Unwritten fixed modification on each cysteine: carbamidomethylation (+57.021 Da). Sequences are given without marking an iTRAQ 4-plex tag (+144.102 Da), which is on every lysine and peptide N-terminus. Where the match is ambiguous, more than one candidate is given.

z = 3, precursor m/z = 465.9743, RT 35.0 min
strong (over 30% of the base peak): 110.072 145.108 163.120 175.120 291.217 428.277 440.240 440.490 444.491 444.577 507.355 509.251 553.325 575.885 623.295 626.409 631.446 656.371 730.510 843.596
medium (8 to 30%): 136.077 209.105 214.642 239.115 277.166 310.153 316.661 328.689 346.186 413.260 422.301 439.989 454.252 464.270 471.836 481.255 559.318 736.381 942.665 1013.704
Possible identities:
  THAVLVALKR	almost certain
Modifications: only the fixed ones
Theoretical neutral mass: 1394.8965 Da
Precursor mass error: +3.2 ppm
Cleavages seen: 7 of 9
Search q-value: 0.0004
Protein match: Proteasome subunit alpha type-1 (PSMA1, P25786)
Location: 42-51
Measured neutral mass: 1394.901 Da
Peaks accounted for: y1 at 175.120, y4 at 631.446, y5 at 730.510, y6 at 843.596, y6(2+) at 422.301, y7 at 942.665, y7(2+) at 471.836, y8 at 1013.704, y8(2+) at 507.355, y9(2+) at 575.885, b3 at 454.252, b4 at 553.325, b4(2+) at 277.166, imm. H at 110.072, tag ion at 145.108

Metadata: Sample organism: Homo sapiens. Protein cleavage by trypsin. The data come from LTQ Orbitrap Velos.